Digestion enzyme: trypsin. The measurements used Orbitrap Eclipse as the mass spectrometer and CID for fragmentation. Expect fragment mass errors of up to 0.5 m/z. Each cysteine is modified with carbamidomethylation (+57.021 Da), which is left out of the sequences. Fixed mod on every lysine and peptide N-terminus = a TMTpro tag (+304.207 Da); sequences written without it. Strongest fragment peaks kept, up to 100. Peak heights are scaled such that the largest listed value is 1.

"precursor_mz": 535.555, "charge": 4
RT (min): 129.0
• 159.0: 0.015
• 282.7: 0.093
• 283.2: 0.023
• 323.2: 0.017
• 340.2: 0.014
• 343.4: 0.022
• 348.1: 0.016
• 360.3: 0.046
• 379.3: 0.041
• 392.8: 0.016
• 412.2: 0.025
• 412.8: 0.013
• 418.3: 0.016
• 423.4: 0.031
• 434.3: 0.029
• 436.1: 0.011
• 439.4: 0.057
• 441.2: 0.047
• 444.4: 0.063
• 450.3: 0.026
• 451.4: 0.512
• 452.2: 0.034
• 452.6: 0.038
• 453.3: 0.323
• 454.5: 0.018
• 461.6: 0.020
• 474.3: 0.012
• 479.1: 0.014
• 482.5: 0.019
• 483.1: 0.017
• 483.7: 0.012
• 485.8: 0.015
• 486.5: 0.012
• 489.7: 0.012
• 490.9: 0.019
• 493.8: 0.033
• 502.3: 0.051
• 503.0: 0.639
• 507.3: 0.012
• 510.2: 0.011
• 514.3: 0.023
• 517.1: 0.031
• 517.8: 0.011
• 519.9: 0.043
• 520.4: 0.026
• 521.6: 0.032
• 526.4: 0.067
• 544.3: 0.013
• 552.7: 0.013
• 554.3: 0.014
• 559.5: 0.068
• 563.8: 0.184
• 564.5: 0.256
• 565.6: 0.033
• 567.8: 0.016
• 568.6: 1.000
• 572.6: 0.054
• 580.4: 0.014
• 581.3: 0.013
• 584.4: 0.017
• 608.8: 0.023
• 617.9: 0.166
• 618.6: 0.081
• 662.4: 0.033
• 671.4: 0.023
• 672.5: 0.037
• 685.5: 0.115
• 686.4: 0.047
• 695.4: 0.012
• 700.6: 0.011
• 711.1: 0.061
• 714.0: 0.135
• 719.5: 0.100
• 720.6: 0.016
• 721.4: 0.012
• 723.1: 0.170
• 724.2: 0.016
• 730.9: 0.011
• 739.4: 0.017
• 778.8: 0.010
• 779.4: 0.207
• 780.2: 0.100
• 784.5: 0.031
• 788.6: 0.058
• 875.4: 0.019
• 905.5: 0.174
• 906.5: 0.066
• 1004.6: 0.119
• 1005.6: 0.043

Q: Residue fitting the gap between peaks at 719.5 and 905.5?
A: The match is tryptophan (W): gap 186.0, residue mass 186.1.

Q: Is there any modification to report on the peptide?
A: None.

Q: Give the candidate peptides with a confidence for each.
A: {"LDEGWVPLETMIK": "99%"}

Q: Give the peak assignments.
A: 568.6 (y7++) | 503.0 (b6++) | 451.4 (y1) | 453.3 (b5++) | 564.5 (y2) | 779.4 (b11-H2O++ or y4-NH3) | 905.5 (b5) | 723.1 (b10++) | 617.9 (y8++) | 714.0 (b10-H2O++) | 1004.6 (b6) | 719.5 (b4) | 282.7 (y2++) | 906.5 (b5 isotope) | 711.1 (y9++) | 788.6 (b11++) | 519.9 (y6++) | 1005.6 (b6 isotope) | 672.5 (b9++) | 452.2 (y1 isotope) | 662.4 (b3) | 493.8 (b6-H2O++) | 565.6 (y2 isotope) | 720.6 (b4 isotope)

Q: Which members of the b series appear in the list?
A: b3, b4, b5, b6, b9, b10 and b11.

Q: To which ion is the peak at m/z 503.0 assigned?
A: The identity of the m/z 503.0 peak is b6++: the first 6 residues (LDEGWV), charge 2+.